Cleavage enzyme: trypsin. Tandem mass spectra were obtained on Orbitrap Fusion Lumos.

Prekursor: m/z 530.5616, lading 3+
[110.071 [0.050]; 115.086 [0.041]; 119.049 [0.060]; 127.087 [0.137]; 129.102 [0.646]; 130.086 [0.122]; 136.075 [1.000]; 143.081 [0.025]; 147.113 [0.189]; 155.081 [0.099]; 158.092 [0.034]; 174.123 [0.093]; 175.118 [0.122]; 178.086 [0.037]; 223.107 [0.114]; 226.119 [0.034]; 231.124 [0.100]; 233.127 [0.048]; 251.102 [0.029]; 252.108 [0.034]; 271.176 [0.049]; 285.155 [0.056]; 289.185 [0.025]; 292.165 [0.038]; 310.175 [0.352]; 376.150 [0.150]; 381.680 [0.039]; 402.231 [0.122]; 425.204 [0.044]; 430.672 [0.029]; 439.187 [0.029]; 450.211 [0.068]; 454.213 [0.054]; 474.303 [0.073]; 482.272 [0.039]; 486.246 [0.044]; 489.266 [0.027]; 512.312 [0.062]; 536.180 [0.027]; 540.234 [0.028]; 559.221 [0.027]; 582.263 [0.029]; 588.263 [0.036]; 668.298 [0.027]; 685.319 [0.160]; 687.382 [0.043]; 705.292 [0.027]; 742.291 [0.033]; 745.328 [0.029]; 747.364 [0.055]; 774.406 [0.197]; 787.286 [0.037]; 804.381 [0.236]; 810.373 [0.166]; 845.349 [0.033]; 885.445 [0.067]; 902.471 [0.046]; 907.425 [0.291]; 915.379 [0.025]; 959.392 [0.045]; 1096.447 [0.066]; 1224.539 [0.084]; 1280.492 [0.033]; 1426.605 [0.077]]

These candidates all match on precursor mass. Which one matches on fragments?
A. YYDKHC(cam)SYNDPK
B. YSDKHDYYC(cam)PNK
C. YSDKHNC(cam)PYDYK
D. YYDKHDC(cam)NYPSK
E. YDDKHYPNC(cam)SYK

Choose C, YSDKHNC(cam)PYDYK. Per candidate, the matched b and y ions number 3 for A, 6 for B, 13 for C, 2 for D and 4 for E.

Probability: 99%
Interpreted peaks:
imm Y	136.075
y1-H2O	129.102
y2	310.175
y1	147.113
y5	685.319
internal-PYD	376.150
y1-NH3	130.086
a2	223.107
y9	1224.539
y11	1426.605
y8	1096.447
imm H	110.071
y7	959.392
y3	425.204
y2-H2O	292.165
y4	588.263
internal-HN	252.108
b10	1280.492
y6	845.349
b6	745.328
b2	251.102
internal-KHNC(cam)	540.234
y11-NH3++	705.292
y5-NH3	668.298
internal-C(cam)PYD	536.180